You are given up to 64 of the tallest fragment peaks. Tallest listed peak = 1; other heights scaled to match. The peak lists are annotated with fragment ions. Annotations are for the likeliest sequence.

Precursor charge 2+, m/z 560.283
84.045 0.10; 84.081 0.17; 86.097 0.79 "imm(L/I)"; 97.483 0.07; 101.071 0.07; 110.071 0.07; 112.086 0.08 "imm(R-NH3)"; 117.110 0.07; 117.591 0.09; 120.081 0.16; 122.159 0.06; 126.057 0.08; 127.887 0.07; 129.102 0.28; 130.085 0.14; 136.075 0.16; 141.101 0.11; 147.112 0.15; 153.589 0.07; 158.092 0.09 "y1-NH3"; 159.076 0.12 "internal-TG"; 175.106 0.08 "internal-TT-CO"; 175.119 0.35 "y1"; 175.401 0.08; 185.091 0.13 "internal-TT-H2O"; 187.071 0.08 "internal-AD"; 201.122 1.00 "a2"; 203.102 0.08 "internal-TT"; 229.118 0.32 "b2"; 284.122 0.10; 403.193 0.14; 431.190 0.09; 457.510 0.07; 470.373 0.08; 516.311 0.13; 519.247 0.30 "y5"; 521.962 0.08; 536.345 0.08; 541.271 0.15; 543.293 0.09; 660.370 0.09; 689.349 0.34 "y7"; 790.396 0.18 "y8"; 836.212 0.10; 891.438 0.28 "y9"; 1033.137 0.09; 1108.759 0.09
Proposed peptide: DITTGISAADR (very strong, 99%)
Calculated monoisotopic mass: 1118.5568 Da
Protein: Riboflavin biosynthesis protein RibBA (ribBA, A0A0K2G9V5)
Protein positions: 96-106

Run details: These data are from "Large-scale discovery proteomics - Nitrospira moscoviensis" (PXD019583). Derived from Nitrospira moscoviensis. Conditions of this sample: run type: fraction series; strain: M-1; genome: NZ_CP011801.1; material: cells; medium: NOB mineral salts medium with nitrite; setting: membrane bioreactor, steady state; extract: soluble protein fraction, high pH reversed-phase fractionated; fraction: high pH fraction 2. The protease used was trypsin. Spectrometer: Q Exactive.